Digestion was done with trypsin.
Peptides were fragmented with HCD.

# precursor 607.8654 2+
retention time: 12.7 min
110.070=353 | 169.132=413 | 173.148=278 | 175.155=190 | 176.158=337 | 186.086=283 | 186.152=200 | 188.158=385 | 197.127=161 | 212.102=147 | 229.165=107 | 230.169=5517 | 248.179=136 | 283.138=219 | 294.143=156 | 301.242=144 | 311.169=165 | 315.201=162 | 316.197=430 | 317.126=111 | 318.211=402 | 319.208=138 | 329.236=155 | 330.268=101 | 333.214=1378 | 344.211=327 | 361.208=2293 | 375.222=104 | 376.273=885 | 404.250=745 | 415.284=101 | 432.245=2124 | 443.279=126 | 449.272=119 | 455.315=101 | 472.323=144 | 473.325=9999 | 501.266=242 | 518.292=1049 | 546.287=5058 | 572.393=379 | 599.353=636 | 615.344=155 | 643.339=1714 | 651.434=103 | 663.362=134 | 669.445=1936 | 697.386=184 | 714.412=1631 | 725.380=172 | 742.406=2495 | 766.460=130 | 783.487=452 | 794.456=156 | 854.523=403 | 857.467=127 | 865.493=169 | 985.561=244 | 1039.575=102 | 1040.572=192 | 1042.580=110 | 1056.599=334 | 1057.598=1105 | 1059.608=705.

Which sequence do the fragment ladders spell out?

Precursor m/z 607.8654 at 2+ works out to 1213.716 Da neutral mass.

y series, reading in from the C-terminus, initial value water plus a proton (19.018):
y1 376.273: +357.255 = K(+229.16)
y2 473.325: +97.052 = P
y3 572.393: +99.068 = V
y4 669.445: +97.052 = P
y5 783.487: +114.042 = N
y6 854.523: +71.036 = A
Final y -> MH+: 360.20 = M with the terminal +229.16

b ions read from the N-terminal end; the starting point is a proton (1.007):
b1 361.208: +360.201 = M with the terminal +229.16
b2 432.245: +71.037 = A
b3 546.287: +114.042 = N
b4 643.339: +97.052 = P
b5 742.406: +99.067 = V
What is left from the last b ion to MH+ less water: 454.31 = tentatively K(+229.16) + P, order unknown

It matches [TMT6plex]-MANPVPK[TMT6plex], which is 1213.726 Da by calculation.

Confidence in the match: 99%
Identified fragments: 473.325 y2; 230.169 intact tag; 546.287 b3; 742.406 b5; 361.208 b1; 432.245 b2; 669.445 y4; 643.339 b4; 714.412 a5; 333.214 a1; 518.292 a3; 376.273 y1; 404.250 a2; 599.353 p-NH3(2+); 783.487 y5; 169.132 int PV-CO; 854.523 y6; 572.393 y3; 186.086 int AN; 283.138 int ANP; 725.380 b5-NH3; 311.169 int NPV; 197.127 int PV; 615.344 a4; 212.102 int NP; 766.460 y5-NH3; 651.434 y4-H2O; 455.315 y2-H2O